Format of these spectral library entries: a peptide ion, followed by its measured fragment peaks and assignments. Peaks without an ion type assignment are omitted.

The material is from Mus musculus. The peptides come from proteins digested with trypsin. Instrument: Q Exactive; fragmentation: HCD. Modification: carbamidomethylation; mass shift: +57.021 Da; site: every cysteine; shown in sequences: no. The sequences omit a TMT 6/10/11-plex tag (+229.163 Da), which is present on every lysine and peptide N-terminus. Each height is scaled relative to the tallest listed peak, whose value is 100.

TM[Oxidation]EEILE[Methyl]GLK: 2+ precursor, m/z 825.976
ion at 230.1705, 100 intact tag
ion at 303.2234, 18 a1
ion at 331.2182, 22 b1
ion at 376.2763, 59 y1
ion at 414.2553, 9 b2-64
ion at 489.3605, 12 y2
ion at 543.2992, 18 b3-64
ion at 546.3823, 40 y3
ion at 607.2969, 3 b3
ion at 672.3409, 43 b4-64
ion at 689.4407, 25 y4
ion at 736.3412, 7 b4
ion at 785.4210, 24 b5-64
ion at 793.9749, 84 precursor-64^2
ion at 802.5234, 24 y5
ion at 849.4234, 4 b5
ion at 898.5088, 26 b6-64
ion at 915.6089, 11 y6
ion at 1041.5667, 13 b7-64
ion at 1044.6515, 6 y7
ion at 1098.5853, 9 b8-64
ion at 1173.6901, 3 y8
ion at 1211.6698, 3 b9-64
ion at 1256.7328, 7 y9-64
Certainty: 90%

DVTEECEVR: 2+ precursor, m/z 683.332
ion at 102.0555, 26 immonium E
ion at 158.0925, 32 y1-17
ion at 175.1192, 73 y1
ion at 230.1705, 65 intact tag
ion at 274.1873, 100 y2
ion at 345.1975, 73 b1
ion at 444.2661, 27 b2
ion at 545.3148, 26 b3
ion at 563.2607, 23 y4
ion at 646.3612, 10 a4
ion at 674.3572, 26 b4
ion at 803.3967, 37 b5
ion at 1021.4589, 43 y8
ion at 1092.4696, 23 b7
Certainty: 99%